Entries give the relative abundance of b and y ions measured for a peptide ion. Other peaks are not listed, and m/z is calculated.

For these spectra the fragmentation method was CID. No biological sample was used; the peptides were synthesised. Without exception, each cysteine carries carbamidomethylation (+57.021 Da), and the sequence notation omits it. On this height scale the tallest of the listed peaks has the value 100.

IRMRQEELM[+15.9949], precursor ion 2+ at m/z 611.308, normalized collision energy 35
270.19:4 (b2)
279.14:8 (y2)
343.20:5 (b5^2)
408.18:41 (y3)
472.24:100 (b7^2)
528.78:69 (b8^2)
537.22:77 (y4)
554.77:7 (y8^2)
557.33:23 (b4)
665.28:1 (y5)
685.39:3 (b5)
814.44:4 (b6)
821.38:3 (y6)
952.42:11 (y7)
1056.56:11 (b8)

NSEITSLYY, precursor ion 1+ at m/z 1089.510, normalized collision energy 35
345.14:1 (y2)
444.21:2 (b4)
458.23:3 (y3)
545.26:22 (b5)
632.29:8 (b6)
646.31:8 (y5)
745.37:52 (b7)
759.39:6 (y6)
888.43:1 (y7)
908.44:100 (b8)

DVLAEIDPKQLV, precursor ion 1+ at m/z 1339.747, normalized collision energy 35
399.22:3 (b4)
487.32:3 (y4)
528.27:6 (b5)
584.38:100 (y5)
641.35:6 (b6)
699.40:5 (y6)
756.38:6 (b7)
812.49:3 (y7)
941.53:2 (y8)
981.53:3 (b9)
1012.57:3 (y9)
1109.58:14 (b10)
1125.65:2 (y10)
1222.67:10 (b11)
1224.72:10 (y11)

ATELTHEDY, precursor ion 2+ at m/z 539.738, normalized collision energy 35
173.09:14 (b2)
182.08:29 (y1)
297.11:11 (y2)
302.13:13 (b3)
415.22:19 (b4)
426.15:8 (y3)
449.20:24 (b8^2)
453.70:13 (y7^2)
504.22:16 (y8^2)
516.27:35 (b5)
563.21:24 (y4)
653.33:12 (b6)
664.26:55 (y5)
777.34:54 (y6)
782.37:17 (b7)
897.39:100 (b8)
906.38:87 (y7)
1007.43:3 (y8)

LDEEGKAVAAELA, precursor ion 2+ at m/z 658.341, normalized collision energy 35
203.14:3 (y2)
229.12:3 (b2)
332.18:7 (y3)
336.66:1 (b6^2)
358.16:4 (b3)
372.18:1 (b7^2)
386.73:2 (y8^2)
403.22:5 (y4)
415.24:2 (y9^2)
421.72:2 (b8^2)
457.23:3 (b9^2)
474.26:14 (y5)
479.76:2 (y10^2)
487.20:8 (b4)
492.75:6 (b10^2)
544.22:11 (b5)
557.27:56 (b11^2)
573.32:28 (y6)
601.80:20 (y12^2)
613.82:100 (b12^2)
644.36:14 (y7)
672.32:7 (b6)
743.36:8 (b7)
772.46:22 (y8)
829.48:8 (y9)
842.43:35 (b8)
913.46:13 (b9)
958.52:5 (y10)
984.50:26 (b10)
1087.56:2 (y11)
1113.54:40 (b11)

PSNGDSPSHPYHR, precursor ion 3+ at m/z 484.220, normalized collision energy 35
175.12:6 (y1)
185.09:15 (b2)
286.65:15 (y4^2)
299.14:1 (b3)
312.18:6 (y2)
355.18:18 (y5^2)
356.16:6 (b4)
398.70:5 (y6^2)
440.18:40 (b9^2)
447.22:14 (y7^2)
471.18:55 (b5)
475.24:55 (y3)
490.74:18 (y8^2)
548.25:11 (y9^2)
558.22:3 (b6)
570.24:6 (b11^2)
572.29:90 (y4)
576.76:20 (y10^2)
633.78:100 (y11^2)
638.77:17 (b12^2)
655.27:1 (b7)
677.30:83 (y12^2)
709.35:5 (y5)
742.30:3 (b8)
796.38:1 (y6)
879.36:5 (b9)
893.44:2 (y7)

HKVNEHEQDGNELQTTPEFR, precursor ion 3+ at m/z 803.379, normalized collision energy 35
240.14:2 (b4^2)
266.16:8 (b2)
322.19:30 (y2)
325.17:2 (y5^2)
365.23:3 (b3)
373.19:9 (b6^2)
375.69:2 (y6^2)
437.71:8 (b7^2)
451.23:6 (y3)
479.27:3 (b4)
496.26:3 (y8^2)
501.74:14 (b8^2)
548.28:66 (y4)
559.25:36 (b9^2)
560.79:9 (y9^2)
587.77:16 (b10^2)
608.32:9 (b5)
617.81:8 (y10^2)
644.79:14 (b11^2)
646.32:11 (y11^2)
649.33:38 (y5)
703.83:9 (y12^2)
709.31:62 (b12^2)
745.37:17 (b6)
750.38:100 (y6)
765.85:97 (b13^2)
829.88:52 (b14^2)
874.42:9 (b7)
878.44:73 (y7)
880.40:30 (b15^2)
900.91:16 (y15^2)
930.93:28 (b16^2)
965.43:2 (y16^2)
979.45:5 (b17^2)
991.52:31 (y8)
1002.48:6 (b8)
1022.45:6 (y17^2)
1043.97:31 (b18^2)
1071.99:11 (y18^2)
1117.50:11 (b9)
1120.56:9 (y9)
1136.04:9 (y19^2)
1174.52:5 (b10)
1234.61:5 (y10)
1291.63:19 (y11)
1406.65:5 (y12)
1417.61:3 (b12)
1530.69:3 (b13)

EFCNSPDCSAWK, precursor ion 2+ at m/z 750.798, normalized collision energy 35
277.12:7 (b2)
333.19:14 (y2)
383.66:1 (y6^2)
404.23:10 (y3)
432.19:7 (y7^2)
437.15:10 (b3)
475.71:6 (y8^2)
491.26:20 (y4)
532.73:8 (y9^2)
551.19:3 (b4)
612.74:21 (y10^2)
638.22:18 (b5)
651.29:15 (y5)
686.28:30 (y11^2)
735.28:7 (b6)
766.32:8 (y6)
850.30:1 (b7)
863.37:100 (y7)
950.40:30 (y8)
1010.33:1 (b8)
1064.45:23 (y9)
1097.37:4 (b9)
1168.40:6 (b10)
1224.48:6 (y10)
1354.48:18 (b11)

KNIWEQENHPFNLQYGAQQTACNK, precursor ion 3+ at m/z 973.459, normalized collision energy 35
356.23:8 (b3)
361.17:2 (y6^2)
400.21:3 (b6^2)
421.19:14 (y3)
425.20:5 (y7^2)
464.73:6 (b7^2)
489.23:3 (y9^2)
492.22:19 (y4)
521.75:3 (b8^2)
542.31:11 (b4)
570.76:6 (y10^2)
590.28:19 (b9^2)
593.27:29 (y5)
634.79:3 (y11^2)
638.81:10 (b10^2)
671.35:19 (b5)
691.33:10 (y12^2)
712.34:22 (b11^2)
721.33:25 (y6)
748.35:11 (y13^2)
769.36:41 (b12^2)
799.41:13 (b6)
821.89:16 (y14^2)
825.90:38 (b13^2)
849.39:57 (y7)
870.41:84 (y15^2)
889.93:98 (b14^2)
920.43:49 (y8)
928.45:36 (b7)
938.94:41 (y16^2)
977.45:11 (y9)
995.96:17 (y17^2)
999.98:19 (b16^2)
1035.49:30 (b17^2)
1042.50:19 (b8)
1060.48:11 (y18^2)
1099.52:38 (b18^2)
1124.51:22 (y19^2)
1140.51:100 (y10)
1163.55:38 (b19^2)
1179.55:95 (b9)
1189.03:13 (y20^2)
1214.08:13 (b20^2)
1249.60:36 (b21^2)
1268.57:30 (y11)
1276.61:5 (b10)
1282.07:81 (y21^2)
1329.61:24 (b22^2)
1338.62:41 (y22^2)
1381.65:24 (y12)
1395.64:84 (y23^2)
1423.68:11 (b11)
1495.70:24 (y13)
1537.72:5 (b12)
1642.76:5 (y14)
1650.80:3 (b13)
1739.82:21 (y15)
1778.86:3 (b14)

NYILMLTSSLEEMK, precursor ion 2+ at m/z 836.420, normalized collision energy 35
278.11:14 (b2)
391.20:38 (b3)
407.20:17 (y3)
504.28:18 (b4)
536.24:35 (y4)
635.32:23 (b5)
649.32:25 (y5)
736.35:59 (y6)
748.41:39 (b6)
779.40:2 (y13^2)
823.39:78 (y7)
849.45:19 (b7)
924.43:100 (y8)
936.49:12 (b8)
1023.52:6 (b9)
1037.52:56 (y9)
1136.60:6 (b10)
1168.56:56 (y10)
1265.64:29 (b11)
1281.64:62 (y11)
1394.69:38 (b12)
1525.73:15 (b13)